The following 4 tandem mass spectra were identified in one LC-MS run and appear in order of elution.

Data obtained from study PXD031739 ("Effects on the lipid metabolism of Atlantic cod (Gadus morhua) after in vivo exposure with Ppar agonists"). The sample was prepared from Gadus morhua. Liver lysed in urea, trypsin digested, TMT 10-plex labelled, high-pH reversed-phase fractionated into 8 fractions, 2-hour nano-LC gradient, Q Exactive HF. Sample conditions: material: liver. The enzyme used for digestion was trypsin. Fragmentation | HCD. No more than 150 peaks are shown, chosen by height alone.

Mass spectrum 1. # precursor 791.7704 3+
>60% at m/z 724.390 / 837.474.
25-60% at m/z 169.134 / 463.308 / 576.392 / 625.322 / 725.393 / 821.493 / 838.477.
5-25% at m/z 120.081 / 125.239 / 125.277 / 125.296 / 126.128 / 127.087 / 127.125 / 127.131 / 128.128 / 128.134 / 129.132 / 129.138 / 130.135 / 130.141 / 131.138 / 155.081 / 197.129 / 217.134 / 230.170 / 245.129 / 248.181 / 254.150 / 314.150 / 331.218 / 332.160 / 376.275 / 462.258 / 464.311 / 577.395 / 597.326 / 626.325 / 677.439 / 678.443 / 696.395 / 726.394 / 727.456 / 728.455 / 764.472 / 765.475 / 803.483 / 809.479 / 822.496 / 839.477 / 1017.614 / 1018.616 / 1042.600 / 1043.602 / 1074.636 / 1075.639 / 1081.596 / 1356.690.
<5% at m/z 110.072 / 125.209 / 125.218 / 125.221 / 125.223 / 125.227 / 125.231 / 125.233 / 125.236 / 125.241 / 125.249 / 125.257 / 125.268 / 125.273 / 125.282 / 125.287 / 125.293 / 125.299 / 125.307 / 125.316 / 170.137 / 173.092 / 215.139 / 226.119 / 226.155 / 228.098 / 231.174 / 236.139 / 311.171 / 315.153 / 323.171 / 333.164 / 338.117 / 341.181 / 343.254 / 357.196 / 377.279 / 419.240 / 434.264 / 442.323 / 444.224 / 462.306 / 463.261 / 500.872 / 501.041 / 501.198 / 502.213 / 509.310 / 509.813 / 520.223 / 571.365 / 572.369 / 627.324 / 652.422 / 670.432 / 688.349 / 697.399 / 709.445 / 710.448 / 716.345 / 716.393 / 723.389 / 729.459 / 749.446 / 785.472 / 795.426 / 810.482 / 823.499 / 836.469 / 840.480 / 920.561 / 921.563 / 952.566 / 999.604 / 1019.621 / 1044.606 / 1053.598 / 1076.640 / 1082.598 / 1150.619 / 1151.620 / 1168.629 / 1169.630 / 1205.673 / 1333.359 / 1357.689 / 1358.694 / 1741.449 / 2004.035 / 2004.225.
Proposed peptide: [+229.1629]-TMYVIPFSMGPVGSTLSK[+229.1629]
Chance of being right: 0.99
Marked peaks: 837.474 = b5; 724.390 = b4; 463.308 = y2; 821.493 = y6; 838.477 = b5+i; 625.322 = b3; 725.393 = b4+i; 169.134 = int PV-28; 576.392 = y3; 376.275 = y1; 822.496 = y6+i; 677.439 = y4; 230.170 = tag ion; 764.472 = y5; 314.150 = int PFS-18; 1017.614 = y8; 128.128 = reporter; 462.258 = b2; 155.081 = int GP; 130.135 = reporter; 332.160 = int PFS; 839.477 = b5+2i; 127.131 = reporter; 626.325 = b3+i; 1074.636 = y9; 129.138 = reporter; 129.132 = reporter; 127.125 = reporter; 254.150 = int GPV; 130.141 = reporter; 126.128 = reporter; 464.311 = y2+i; 217.134 = int PF-28; 696.395 = a4; 197.129 = int PV; 131.138 = reporter; 765.475 = y5+i; 245.129 = int PF; 1018.616 = y8+i; 127.087 = int GP-28; 809.479 = a5; 1356.690 = b10; 726.394 = b4+2i; 128.134 = reporter; 597.326 = a3; 1075.639 = y9+i; 120.081 = immonium F; 678.443 = y4+i; 803.483 = y6-18; 577.395 = y3+i; 1081.596 = b7; 331.218 = b1; 1357.689 = b10+i; 1168.629 = b8; 920.561 = y7; 810.482 = a5+i; 1169.630 = b8+i; 520.223 = int PFSMG; 697.399 = a4+i; 509.310 = y8^2; 1082.598 = b7+i; 823.499 = y6+2i; 377.279 = y1+i; 921.563 = y7+i; 509.813 = y8^2+i; 1358.694 = b10+2i; 1150.619 = b8-18; 315.153 = int PFS-18+i; 341.181 = int PVGS; 463.261 = b2+i; 170.137 = int PV-28+i; 333.164 = int PFS+i; 311.171 = int GPVG; 627.324 = b3+2i; 1151.620 = b8-18+i; 231.174 = tag ion+i; 434.264 = a2; 1053.598 = a7; 1076.640 = y9+2i; 840.480 = b5+3i; 1205.673 = y10; 215.139 = int TL; 999.604 = y8-18; 1019.621 = y8+2i

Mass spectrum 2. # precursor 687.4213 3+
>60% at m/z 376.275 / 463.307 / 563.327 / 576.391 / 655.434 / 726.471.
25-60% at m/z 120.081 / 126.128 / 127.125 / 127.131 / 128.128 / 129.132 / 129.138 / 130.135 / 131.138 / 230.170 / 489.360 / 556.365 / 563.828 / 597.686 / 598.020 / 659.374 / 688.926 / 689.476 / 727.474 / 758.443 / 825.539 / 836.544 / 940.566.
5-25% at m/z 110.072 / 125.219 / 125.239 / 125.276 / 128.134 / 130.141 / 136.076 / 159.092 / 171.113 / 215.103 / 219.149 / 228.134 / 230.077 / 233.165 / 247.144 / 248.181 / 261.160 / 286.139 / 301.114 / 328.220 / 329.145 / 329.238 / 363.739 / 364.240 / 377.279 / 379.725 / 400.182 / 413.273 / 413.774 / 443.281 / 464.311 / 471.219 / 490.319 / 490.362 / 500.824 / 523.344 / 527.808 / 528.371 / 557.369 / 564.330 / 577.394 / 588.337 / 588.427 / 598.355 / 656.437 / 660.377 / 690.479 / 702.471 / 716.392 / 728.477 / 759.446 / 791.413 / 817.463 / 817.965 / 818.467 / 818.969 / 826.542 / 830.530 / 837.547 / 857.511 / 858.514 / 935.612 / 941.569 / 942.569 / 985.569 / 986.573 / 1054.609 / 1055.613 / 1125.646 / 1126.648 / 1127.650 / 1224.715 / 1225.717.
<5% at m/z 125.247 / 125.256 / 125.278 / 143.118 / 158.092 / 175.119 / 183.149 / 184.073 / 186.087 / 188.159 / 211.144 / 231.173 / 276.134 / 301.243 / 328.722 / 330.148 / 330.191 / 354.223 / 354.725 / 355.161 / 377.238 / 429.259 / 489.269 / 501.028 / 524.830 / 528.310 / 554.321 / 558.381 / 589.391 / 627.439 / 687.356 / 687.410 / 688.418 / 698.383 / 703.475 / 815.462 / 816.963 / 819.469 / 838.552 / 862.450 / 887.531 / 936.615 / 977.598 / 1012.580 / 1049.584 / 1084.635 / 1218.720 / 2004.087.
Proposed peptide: [+229.1629]-VNLVAVDNAVFLLSK[+229.1629]
Chance of being right: 0.99
Marked peaks: 463.307 = y2; 726.471 = b5; 576.391 = y3; 376.275 = y1; 655.434 = b4; 230.170 = tag ion; 836.544 = y5; 120.081 = immonium F; 556.365 = b3; 727.474 = b5+i; 128.128 = reporter; 689.476 = y4; 130.135 = reporter; 131.138 = reporter; 940.566 = b7; 127.131 = reporter; 129.138 = reporter; 825.539 = b6; 126.128 = reporter; 127.125 = reporter; 129.132 = reporter; 128.134 = reporter; 1125.646 = b9; 464.311 = y2+i; 577.394 = y3+i; 837.547 = y5+i; 857.511 = y14-18^2; 656.437 = b4+i; 130.141 = reporter; 941.569 = b7+i; 1126.648 = b9+i; 826.542 = b6+i; 400.182 = int AVDN; 1054.609 = b8; 233.165 = int FL-28; 230.077 = int DN; 329.145 = int VDN; 690.479 = y4+i; 377.279 = y1+i; 286.139 = int AVD; 557.369 = b3+i; 301.114 = int DNA; 228.134 = int NL; 443.281 = b2; 171.113 = int VA; 1055.613 = b8+i; 1224.715 = b10; 329.238 = b1; 935.612 = y6; 261.160 = int FL; 728.477 = b5+2i; 528.371 = a3; 215.103 = int VD; 219.149 = int VF-28; 1225.717 = b10+i; 247.144 = int VF; 1127.650 = b9+2i; 942.569 = b7+2i; 838.552 = y5+2i; 143.118 = int VA-28; 231.173 = tag ion+i; 936.615 = y6+i; 301.243 = a1; 627.439 = a4; 158.092 = int NA-28; 558.381 = y3-18; 186.087 = int NA; 330.148 = int VDN+i

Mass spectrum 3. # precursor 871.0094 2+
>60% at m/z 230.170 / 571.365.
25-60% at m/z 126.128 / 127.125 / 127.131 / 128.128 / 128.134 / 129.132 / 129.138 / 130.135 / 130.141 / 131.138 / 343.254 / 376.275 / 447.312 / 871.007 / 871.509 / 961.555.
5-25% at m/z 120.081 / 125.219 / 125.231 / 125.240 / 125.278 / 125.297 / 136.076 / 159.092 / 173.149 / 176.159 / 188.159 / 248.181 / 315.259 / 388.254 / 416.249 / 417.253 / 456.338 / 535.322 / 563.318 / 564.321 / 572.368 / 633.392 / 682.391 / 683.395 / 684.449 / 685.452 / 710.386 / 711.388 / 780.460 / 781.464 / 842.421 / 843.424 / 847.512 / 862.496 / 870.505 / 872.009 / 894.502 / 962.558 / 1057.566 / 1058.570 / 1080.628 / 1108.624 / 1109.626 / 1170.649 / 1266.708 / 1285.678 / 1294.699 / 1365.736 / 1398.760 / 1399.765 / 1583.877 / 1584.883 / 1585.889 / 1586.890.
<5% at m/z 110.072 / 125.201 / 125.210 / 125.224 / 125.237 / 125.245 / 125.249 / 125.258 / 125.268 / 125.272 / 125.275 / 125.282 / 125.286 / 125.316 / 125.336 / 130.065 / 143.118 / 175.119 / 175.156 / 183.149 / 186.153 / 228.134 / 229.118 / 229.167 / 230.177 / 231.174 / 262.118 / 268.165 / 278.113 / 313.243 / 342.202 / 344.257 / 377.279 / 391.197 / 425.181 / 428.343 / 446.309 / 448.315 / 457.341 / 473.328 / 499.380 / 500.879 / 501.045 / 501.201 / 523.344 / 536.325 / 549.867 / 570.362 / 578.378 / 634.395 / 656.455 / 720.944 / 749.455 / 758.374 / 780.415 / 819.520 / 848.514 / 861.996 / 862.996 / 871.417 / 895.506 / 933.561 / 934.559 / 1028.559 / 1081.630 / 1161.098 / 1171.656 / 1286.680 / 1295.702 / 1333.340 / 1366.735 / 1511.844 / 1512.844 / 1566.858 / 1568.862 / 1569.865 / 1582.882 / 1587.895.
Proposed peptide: [+229.1629]-LLDIYNFWAK[+229.1629]
Chance of being right: 0.99
Marked peaks: 230.170 = tag ion; 571.365 = b3; 128.128 = reporter; 871.007 = p^2; 129.138 = reporter; 127.131 = reporter; 871.509 = p^2+i; 129.132 = reporter; 127.125 = reporter; 128.134 = reporter; 130.135 = reporter; 131.138 = reporter; 376.275 = y1; 126.128 = reporter; 447.312 = y2; 343.254 = b1; 130.141 = reporter; 961.555 = b6; 633.392 = y3; 684.449 = b4; 1108.624 = b7; 315.259 = a1; 847.512 = b5; 456.338 = b2; 572.368 = b3+i; 1057.566 = y6; 894.502 = y5; 1170.649 = y7; 780.460 = y4; 120.081 = immonium F; 1398.760 = y9; 962.558 = b6+i; 1080.628 = a7; 1285.678 = y8; 872.009 = p^2+2i; 1109.626 = b7+i; 862.496 = p-17^2; 1058.570 = y6+i; 159.092 = immonium W; 136.076 = immonium Y; 685.452 = b4+i; 1399.765 = y9+i; 781.464 = y4+i; 1294.699 = b8; 1266.708 = a8; 1365.736 = b9; 1171.656 = y7+i; 933.561 = a6; 634.395 = y3+i; 231.174 = tag ion+i; 656.455 = a4; 895.506 = y5+i; 377.279 = y1+i; 819.520 = a5; 861.996 = p-18^2; 428.343 = a2; 448.315 = y2+i; 1286.680 = y8+i; 862.996 = p-17^2+i; 1295.702 = b8+i; 344.257 = b1+i; 278.113 = int YN; 1081.630 = a7+i; 848.514 = b5+i; 1366.735 = b9+i; 457.341 = b2+i; 229.118 = int LD; 391.197 = int IYN; 262.118 = int NF; 934.559 = a6+i; 342.202 = int LDI; 425.181 = int YNF

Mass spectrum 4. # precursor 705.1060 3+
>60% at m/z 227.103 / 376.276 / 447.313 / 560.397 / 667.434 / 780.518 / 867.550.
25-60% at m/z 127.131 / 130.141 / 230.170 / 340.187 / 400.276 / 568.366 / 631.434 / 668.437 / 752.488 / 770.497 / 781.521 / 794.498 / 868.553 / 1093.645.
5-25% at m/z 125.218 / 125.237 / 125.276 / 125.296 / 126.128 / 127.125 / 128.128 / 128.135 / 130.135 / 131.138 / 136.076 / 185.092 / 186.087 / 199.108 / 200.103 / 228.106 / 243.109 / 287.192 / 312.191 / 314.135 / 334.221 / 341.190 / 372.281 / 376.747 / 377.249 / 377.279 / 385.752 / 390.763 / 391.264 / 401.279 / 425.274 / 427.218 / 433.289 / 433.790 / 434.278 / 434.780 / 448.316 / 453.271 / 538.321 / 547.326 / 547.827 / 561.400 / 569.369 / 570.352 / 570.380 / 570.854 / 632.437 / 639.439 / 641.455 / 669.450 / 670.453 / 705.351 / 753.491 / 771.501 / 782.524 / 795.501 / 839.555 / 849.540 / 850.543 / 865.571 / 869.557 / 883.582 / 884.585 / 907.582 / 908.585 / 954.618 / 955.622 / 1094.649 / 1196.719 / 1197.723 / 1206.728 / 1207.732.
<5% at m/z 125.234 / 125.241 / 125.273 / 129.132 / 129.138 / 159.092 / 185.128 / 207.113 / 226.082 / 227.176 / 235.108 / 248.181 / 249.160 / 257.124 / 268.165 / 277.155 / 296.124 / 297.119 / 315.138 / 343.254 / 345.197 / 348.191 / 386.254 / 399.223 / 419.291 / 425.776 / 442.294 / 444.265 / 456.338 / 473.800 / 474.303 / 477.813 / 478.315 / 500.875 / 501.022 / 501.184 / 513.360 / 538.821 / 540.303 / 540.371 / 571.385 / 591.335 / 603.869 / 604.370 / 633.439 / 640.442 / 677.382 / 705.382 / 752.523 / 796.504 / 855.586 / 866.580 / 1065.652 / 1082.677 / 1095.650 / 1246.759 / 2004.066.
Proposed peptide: [+229.1629]-GIPAVLSPELLYALAK[+229.1629]
Chance of being right: 0.99
Marked peaks: 867.550 = b7; 447.313 = y2; 667.434 = b5; 376.276 = y1; 227.103 = int PE; 560.397 = y3; 780.518 = b6; 631.434 = y4; 794.498 = y5; 868.553 = b7+i; 400.276 = b2; 568.366 = b4; 340.187 = int PEL; 127.131 = reporter; 781.521 = b6+i; 130.141 = reporter; 668.437 = b5+i; 1093.645 = b9; 230.170 = tag ion; 849.540 = b7-18; 314.135 = int SPE; 795.501 = y5+i; 1094.649 = b9+i; 561.400 = y3+i; 127.125 = reporter; 448.316 = y2+i; 128.128 = reporter; 632.437 = y4+i; 850.543 = b7-18+i; 199.108 = int PE-28; 907.582 = y6; 136.076 = immonium Y; 569.369 = b4+i; 130.135 = reporter; 372.281 = a2; 639.439 = a5; 869.557 = b7+2i; 377.279 = y1+i; 1206.728 = b10; 126.128 = reporter; 427.218 = int LSPE; 131.138 = reporter; 228.106 = int PE+i; 341.190 = int PEL+i; 1207.732 = b10+i; 287.192 = b1; 401.279 = b2+i; 908.585 = y6+i; 185.092 = int SP; 128.135 = reporter; 453.271 = int PELL; 782.524 = b6+2i; 839.555 = a7; 540.371 = a4; 1095.650 = b9+2i; 129.138 = reporter; 235.108 = int YA; 796.504 = y5+2i; 277.155 = int LY; 249.160 = int LY-28; 207.113 = int YA-28; 348.191 = int LYA; 640.442 = a5+i; 129.132 = reporter; 315.138 = int SPE+i; 296.124 = int SPE-18; 752.523 = a6; 227.176 = int LL; 633.439 = y4+2i; 1246.759 = y9; 1065.652 = a9; 185.128 = int AL; 268.165 = int PAV